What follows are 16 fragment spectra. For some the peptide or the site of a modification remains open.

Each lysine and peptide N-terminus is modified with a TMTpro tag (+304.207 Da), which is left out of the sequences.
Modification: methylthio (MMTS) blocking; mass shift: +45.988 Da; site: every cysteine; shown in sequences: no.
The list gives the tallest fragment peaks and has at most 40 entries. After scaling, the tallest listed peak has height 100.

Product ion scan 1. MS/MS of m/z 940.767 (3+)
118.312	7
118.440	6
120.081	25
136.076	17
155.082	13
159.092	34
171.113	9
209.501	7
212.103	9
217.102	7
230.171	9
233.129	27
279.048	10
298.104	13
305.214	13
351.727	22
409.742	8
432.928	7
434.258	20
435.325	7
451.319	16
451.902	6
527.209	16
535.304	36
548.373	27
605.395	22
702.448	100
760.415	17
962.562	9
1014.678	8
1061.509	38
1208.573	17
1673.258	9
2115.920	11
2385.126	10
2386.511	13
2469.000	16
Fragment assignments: y1 +K = 451.319 | y2 +P = 548.373 | y3 +G = 605.395 | y4 +P = 702.448 | y4(2+) = 351.727 | y6 +PY = 962.562 | b1 +E = 434.258 | b2 +T = 535.304 | b4 +PQ = 760.415 | b7 +ADD = 1061.509 | b8 +F = 1208.573 | internal PG = 155.082 | internal CE = 279.048 | internal PQADD = 527.209 | F immonium = 120.081 | Y immonium = 136.076 | W immonium = 159.092 | intact tag = 305.214
Ranked matches:
1. ETPQADDFWCEGEPYPGPK - firm
From protein: 2-aminoethanethiol dioxygenase (ADO, Q96SZ5)

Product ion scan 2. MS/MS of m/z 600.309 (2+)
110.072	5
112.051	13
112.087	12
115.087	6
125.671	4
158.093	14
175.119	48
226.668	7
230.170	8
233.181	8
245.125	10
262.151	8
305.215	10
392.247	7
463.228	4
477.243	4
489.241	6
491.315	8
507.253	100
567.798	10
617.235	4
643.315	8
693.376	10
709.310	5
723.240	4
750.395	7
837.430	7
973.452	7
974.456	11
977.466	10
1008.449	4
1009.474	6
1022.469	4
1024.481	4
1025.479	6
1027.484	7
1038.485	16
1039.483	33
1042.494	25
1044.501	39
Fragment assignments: y1 +R = 175.119 | y2 +S = 262.151 | y5 +GST = 507.253 | y7 +SD = 709.310 | b1 +S = 392.247 | b2 +V = 491.315 | b4 +SD = 693.376 | b5 +G = 750.395 | b6 +S = 837.430 | y1-17 = 158.093 | y2-17 = 245.125 | y5-18 = 489.241 | R-17 immonium = 112.087 | intact tag = 305.215
Ranked matches:
1. SVSDGSTSR - firm
From protein: Chromodomain-helicase-DNA-binding protein 4 (CHD4, Q14839)

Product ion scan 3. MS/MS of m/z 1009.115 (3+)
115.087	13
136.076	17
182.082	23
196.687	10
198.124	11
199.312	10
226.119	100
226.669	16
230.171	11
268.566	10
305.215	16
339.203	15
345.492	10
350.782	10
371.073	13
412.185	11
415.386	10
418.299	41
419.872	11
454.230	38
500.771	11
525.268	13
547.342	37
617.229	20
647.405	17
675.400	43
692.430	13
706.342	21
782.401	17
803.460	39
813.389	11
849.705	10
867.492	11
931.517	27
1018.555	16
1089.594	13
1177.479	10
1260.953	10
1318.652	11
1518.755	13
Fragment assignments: y1 +Y = 182.082 | y6 = 706.342 | b1 +L = 418.299 | b2 +E = 547.342 | b3 +Q = 675.400 | b4 +Q = 803.460 | b5 +Q = 931.517 | b6 +S = 1018.555 | b7 +A = 1089.594 | b10 +GGD = 1318.652 | a3 = 647.405 | internal PQ-28 = 198.124 | internal PQ = 226.119 | internal PQI = 339.203 | internal EVPQ = 454.230 | internal PQIDA = 525.268 | Y immonium = 136.076 | intact tag = 305.215
Ranked matches:
1. LEQQQSAGGDAEGGGDDGDEVPQIDAY - good
From protein: Cytoskeleton-associated protein 5 (CKAP5, Q14008)

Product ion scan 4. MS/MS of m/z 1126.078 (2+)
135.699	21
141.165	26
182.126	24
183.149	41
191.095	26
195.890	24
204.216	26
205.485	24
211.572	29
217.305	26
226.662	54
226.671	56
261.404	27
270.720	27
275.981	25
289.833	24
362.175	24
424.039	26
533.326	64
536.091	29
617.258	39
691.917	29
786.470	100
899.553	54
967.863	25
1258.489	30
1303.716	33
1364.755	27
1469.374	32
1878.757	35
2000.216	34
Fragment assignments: b2 +ID = 533.326 | b5 +GPV = 786.470 | b6 +I = 899.553 | b10 = 1303.716 | internal TIM(+15.99) = 362.175
Ranked matches:
1. IDGPVISESTPIAETIM(+15.99)AS - tentative

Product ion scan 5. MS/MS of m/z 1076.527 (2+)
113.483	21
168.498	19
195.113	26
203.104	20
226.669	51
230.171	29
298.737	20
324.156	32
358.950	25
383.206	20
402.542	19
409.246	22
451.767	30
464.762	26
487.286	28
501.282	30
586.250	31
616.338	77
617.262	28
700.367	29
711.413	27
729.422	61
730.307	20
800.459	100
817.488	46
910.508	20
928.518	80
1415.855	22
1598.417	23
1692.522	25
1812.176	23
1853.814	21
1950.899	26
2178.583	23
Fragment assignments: b3 +SHS = 616.338 | b4 +L = 729.422 | b5 +A = 800.459 | b6 +Q = 928.518 | b4-18 = 711.413 | b6-18 = 910.508 | internal PPE = 324.156 | internal PPEFD = 586.250
Ranked matches:
1. SHSLAQPPEFDSGVETF - good
From protein: Tight junction protein 1 (TJP1, Q07157)

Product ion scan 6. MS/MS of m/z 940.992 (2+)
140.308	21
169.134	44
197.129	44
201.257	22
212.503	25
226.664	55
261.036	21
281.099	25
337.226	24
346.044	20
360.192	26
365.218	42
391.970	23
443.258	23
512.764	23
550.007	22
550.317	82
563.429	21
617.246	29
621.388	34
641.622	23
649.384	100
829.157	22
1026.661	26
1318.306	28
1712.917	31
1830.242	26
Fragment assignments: y2 +LC = 281.099 | b3 +SSA = 550.317 | b4 +V = 649.384 | a4 = 621.388 | internal PVY = 360.192 | internal AVPP = 365.218
Ranked matches:
1. SSAVPPGLPVYLDLC - tentative

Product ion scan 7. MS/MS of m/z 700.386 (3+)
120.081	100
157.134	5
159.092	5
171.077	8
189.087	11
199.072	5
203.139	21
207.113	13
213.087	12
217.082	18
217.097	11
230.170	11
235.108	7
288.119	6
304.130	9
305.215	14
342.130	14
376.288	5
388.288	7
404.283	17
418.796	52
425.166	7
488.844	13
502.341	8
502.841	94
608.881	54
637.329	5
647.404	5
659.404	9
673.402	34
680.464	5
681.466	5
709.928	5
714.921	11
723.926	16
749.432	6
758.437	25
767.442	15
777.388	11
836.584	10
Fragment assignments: y2 +AL = 203.139 | b1 +V = 404.283 | b2 +K = 836.584 | b2(2+) = 418.796 | b4(2+) +PA = 502.841 | b6(2+) +PD = 608.881 | b7(2+) +E = 673.402 | b8(2+) +T = 723.926 | b9(2+) +S = 767.442 | b8-18(2+) = 714.921 | b9-18(2+) = 758.437 | a1 = 376.288 | internal TS-18 = 171.077 | internal TS = 189.087 | internal SE-18 = 199.072 | internal SF-28 = 207.113 | internal PD = 213.087 | internal SE = 217.082 | internal SF-18 = 217.097 | internal SF = 235.108 | internal SEA = 288.119 | internal PDE = 342.130 | F immonium = 120.081 | intact tag = 305.215
Ranked matches:
1. VKPAPDETSFSEAL - firm
From protein: Interleukin enhancer-binding factor 2 (ILF2, Q12905)

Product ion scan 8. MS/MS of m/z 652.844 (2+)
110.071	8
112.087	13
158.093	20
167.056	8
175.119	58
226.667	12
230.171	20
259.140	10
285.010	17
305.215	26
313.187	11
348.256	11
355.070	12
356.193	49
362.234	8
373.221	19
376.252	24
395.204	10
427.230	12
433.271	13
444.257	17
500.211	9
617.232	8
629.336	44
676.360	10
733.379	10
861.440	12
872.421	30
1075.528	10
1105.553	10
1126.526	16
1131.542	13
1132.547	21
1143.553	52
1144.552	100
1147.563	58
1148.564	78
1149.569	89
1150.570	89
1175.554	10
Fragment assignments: y1 +R = 175.119 | y3 +PT = 373.221 | y4 +A = 444.257 | y6 +GQ = 629.336 | y9 +GGE = 872.421 | b1 +Q = 433.271 | b4 +GGE = 676.360 | b5 +G = 733.379 | b6 +Q = 861.440 | y1-17 = 158.093 | y2-17 = 259.140 | y3-17 = 356.193 | y4-17 = 427.230 | R-17 immonium = 112.087 | intact tag = 305.215
Ranked matches:
1. QGGEGQAPTR - firm
From protein: Acetyl-CoA acetyltransferase, mitochondrial (ACAT1, P24752)

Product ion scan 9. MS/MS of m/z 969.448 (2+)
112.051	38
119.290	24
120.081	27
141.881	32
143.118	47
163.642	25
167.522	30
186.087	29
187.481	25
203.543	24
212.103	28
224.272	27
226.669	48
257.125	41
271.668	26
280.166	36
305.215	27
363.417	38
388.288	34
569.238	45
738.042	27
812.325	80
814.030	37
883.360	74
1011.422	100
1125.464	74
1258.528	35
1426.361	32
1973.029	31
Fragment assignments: b2 +CD = 569.238 | b4 +QD = 812.325 | b5 +A = 883.360 | b6 +Q = 1011.422 | b7 +N = 1125.464 | y3-18 = 257.125 | intact tag = 305.215
Ranked matches:
1. CDQDAQNPLSAGLQGA - good
From protein: Dynactin subunit 2 (DCTN2, Q13561)

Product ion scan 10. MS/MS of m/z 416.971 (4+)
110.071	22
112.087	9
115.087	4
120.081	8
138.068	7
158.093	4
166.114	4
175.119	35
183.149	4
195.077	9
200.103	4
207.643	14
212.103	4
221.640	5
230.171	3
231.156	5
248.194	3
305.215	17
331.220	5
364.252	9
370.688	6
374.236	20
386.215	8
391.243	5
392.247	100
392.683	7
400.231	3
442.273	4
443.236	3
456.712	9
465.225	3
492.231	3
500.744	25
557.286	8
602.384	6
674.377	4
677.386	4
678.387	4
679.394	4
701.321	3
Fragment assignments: y1 +R = 175.119 | y4 +PGG = 386.215 | b1 +H = 442.273 | b1(2+) = 221.640 | y1-17 = 158.093 | internal PGG = 212.103 | H immonium = 110.071 | R-17 immonium = 112.087 | F immonium = 120.081 | intact tag = 305.215
Ranked matches:
1. HTENTFSRPGGR as its M+2 isotope - tentative

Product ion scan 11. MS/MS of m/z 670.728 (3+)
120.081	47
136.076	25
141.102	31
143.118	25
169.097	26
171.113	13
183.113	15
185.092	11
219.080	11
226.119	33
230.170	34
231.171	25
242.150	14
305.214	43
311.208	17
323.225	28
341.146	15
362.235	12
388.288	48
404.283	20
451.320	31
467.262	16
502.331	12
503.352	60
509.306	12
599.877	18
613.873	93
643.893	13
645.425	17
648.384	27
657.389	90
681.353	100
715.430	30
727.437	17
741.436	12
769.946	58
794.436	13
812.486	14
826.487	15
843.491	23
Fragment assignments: y2 +VL = 231.171 | b1 +G = 362.235 | b2 +F = 509.306 | b4 +GD = 681.353 | b5 +L = 794.436 | b6(2+) +K = 613.873 | b7(2+) +S = 657.389 | b9(2+) +PA = 741.436 | b10(2+) +G = 769.946 | b11(2+) +L = 826.487 | y9-18(2+) = 599.877 | b7-18(2+) = 648.384 | internal PA-28 = 141.102 | internal GL-28 = 143.118 | internal PA = 169.097 | internal GL = 171.113 | internal SP = 185.092 | internal PAG = 226.119 | internal LQ = 242.150 | internal PAGLQ = 467.262 | F immonium = 120.081 | intact tag = 305.214
Ranked matches:
1. GFGDLKSPAGLQVL - firm
From protein: Elongation factor 1-beta (EEF1B2, P24534)

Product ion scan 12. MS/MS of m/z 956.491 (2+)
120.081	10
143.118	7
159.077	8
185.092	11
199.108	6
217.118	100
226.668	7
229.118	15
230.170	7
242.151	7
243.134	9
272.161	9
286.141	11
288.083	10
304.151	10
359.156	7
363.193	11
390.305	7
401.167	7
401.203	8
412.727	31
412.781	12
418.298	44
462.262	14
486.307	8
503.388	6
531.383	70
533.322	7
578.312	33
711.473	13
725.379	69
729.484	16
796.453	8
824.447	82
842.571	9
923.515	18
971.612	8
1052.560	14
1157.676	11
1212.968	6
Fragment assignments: b3 +SAD = 578.312 | b4 +F = 725.379 | b5 +V = 824.447 | b6 +V = 923.515 | b7 +E = 1052.560 | y3-18 = 272.161 | a5 = 796.453 | internal AIG = 242.151 | internal IGD = 286.141 | internal GDD = 288.083 | internal IGDD = 401.167 | F immonium = 120.081
Ranked matches:
1. SADFVVEAIGDDVGTL - good
From protein: Filamin-A (FLNA, P21333)

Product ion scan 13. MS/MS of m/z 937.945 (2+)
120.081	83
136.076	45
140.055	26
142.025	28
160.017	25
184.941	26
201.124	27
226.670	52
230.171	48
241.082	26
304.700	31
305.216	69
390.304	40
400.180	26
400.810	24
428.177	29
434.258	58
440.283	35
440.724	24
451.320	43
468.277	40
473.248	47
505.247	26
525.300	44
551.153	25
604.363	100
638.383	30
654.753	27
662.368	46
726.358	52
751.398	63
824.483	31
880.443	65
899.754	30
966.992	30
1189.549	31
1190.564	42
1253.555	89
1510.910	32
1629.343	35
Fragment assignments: b1 +E = 434.258 | b3 +LG = 604.363 | b4 +M(+15.99) = 751.398 | b5 +E = 880.443 | b8 +EED = 1253.555 | b8-64 = 1189.549 | Y immonium = 136.076 | intact tag = 305.216
Ranked matches:
1. ELGM(+15.99)EEEDVIEVY - fair

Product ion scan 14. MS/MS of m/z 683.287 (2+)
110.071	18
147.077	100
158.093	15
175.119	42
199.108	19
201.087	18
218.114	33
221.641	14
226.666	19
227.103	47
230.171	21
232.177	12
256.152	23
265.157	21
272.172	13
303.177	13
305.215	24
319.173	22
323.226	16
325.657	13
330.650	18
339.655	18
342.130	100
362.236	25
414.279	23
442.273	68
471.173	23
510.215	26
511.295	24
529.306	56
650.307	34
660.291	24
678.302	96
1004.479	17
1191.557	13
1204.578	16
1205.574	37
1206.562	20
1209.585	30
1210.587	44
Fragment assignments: y1 +Q = 147.077 | y2 +A = 218.114 | b1 +H = 442.273 | b2 +S = 529.306 | b3 +C = 678.302 | b6(2+) +PED = 510.215 | y2-17 = 201.087 | b2-18 = 511.295 | b3-18 = 660.291 | a1 = 414.279 | a3 = 650.307 | internal PE-28 = 199.108 | internal PE = 227.103 | internal PED = 342.130 | internal PEDE = 471.173 | H immonium = 110.071 | intact tag = 305.215
Ranked matches:
1. HSCPEDEAQ - firm
From protein: Chromobox protein homolog 3 (CBX3, Q13185)

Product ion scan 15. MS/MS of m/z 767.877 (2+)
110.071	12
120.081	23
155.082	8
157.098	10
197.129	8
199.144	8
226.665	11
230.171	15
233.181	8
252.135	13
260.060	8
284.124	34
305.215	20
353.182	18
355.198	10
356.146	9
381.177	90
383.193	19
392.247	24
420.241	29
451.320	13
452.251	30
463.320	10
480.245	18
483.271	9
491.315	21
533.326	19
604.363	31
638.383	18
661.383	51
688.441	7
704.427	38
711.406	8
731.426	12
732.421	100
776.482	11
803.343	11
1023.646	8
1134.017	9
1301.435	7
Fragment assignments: y8 = 803.343 | b1 +D = 420.241 | b2 +L = 533.326 | b3 +A = 604.363 | b4 +G = 661.383 | b5 +A = 732.421 | a1 = 392.247 | a5 = 704.427 | internal PPG = 252.135 | internal PGE = 284.124 | internal PPGE = 381.177 | internal PGEV = 383.193 | internal PPGEV = 480.245 | intact tag = 305.215
Ranked matches:
1. DLAGAPPGEVVGC - fair

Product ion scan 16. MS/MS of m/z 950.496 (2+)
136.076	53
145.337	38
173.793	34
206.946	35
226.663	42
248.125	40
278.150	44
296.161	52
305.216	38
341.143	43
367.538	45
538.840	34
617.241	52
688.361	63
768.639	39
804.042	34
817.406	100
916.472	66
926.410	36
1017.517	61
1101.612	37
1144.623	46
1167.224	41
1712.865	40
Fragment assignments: y2 +TQ = 248.125 | b3 +GYY = 688.361 | b4 +E = 817.406 | b5 +V = 916.472 | b6 +T = 1017.517 | internal TPP-18 = 278.150 | internal TPP = 296.161 | Y immonium = 136.076 | intact tag = 305.216
Ranked matches:
1. GYYEVTPPTLVQTQ - fair

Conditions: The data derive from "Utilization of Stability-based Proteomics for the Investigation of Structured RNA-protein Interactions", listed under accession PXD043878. Organism of origin: Homo sapiens. The sample: strain: LNCaP; material: nuclear lysate. The protease here was trypsin. Which instrument and fragmentation? Orbitrap Exploris 480 and HCD.